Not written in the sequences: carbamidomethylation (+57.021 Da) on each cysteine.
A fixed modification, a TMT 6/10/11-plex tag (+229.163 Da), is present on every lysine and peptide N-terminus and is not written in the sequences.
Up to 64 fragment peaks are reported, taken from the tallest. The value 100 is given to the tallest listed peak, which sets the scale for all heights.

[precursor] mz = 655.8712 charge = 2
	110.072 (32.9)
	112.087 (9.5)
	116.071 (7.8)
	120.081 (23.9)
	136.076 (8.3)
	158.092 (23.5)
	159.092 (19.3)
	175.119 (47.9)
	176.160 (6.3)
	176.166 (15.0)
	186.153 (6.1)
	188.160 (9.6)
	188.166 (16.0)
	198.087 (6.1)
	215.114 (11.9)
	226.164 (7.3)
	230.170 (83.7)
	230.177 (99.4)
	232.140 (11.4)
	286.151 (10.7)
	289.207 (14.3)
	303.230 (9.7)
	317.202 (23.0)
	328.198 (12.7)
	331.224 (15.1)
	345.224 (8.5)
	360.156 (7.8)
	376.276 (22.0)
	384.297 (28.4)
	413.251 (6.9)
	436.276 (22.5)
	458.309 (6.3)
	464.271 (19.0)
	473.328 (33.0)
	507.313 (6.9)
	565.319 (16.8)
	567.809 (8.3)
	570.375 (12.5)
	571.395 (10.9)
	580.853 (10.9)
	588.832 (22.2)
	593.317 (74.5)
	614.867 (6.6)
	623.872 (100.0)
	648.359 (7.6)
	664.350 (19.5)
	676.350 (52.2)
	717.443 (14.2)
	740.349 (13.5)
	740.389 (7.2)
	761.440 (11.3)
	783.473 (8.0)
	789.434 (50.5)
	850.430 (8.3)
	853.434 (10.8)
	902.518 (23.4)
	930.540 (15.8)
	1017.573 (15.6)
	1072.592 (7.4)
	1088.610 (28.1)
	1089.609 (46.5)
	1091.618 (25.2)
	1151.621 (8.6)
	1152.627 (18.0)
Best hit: SFEM[+15.9949]LILGR (secure, 99%)
Mods: oxidation on M4
Formula: C56[13C]4H100N13[15N]O16S
Calculated monoisotopic mass: 1309.7267 Da
From protein: Solute carrier family 2, facilitated glucose transporter member 1 (SLC2A1, P11166)
Species: Homo sapiens
Observed mass: 1309.728 Da
Order not shown by the fragments: none
Explained peaks: y1+ +R at 175.119 | y2+ +G at 232.140 | y3+ +L at 345.224 | y4+ +I at 458.309 | y5+ +L at 571.395 | b1+ +S at 317.202 | b2+ +F at 464.271 | b3+ +E at 593.317 | b4+ +M[+15.9949] at 740.349 | b5+ +L at 853.434 | y1-NH3+ at 158.092 | y2-NH3+ at 215.114 | y3-NH3+ at 328.198 | y7-CH4SO+ at 783.473 | y8-CH4SO+ at 930.540 | b4-CH4SO+ at 676.350 | b5-CH4SO+ at 789.434 | b6-CH4SO+ at 902.518 | a1+ at 289.207 | a2+ at 436.276 | a3+ at 565.319 | parent-CH4SO++ at 623.872 | imm. R-NH3 at 112.087 | imm. F at 120.081 | whole tag at 230.170

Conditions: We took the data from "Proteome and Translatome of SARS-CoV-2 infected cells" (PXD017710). Taxonomy: Homo sapiens. The sample: run type: fraction series; material: cells; fraction: 7. Digestion: trypsin. Note that the data were acquired on Q Exactive HF with HCD fragmentation.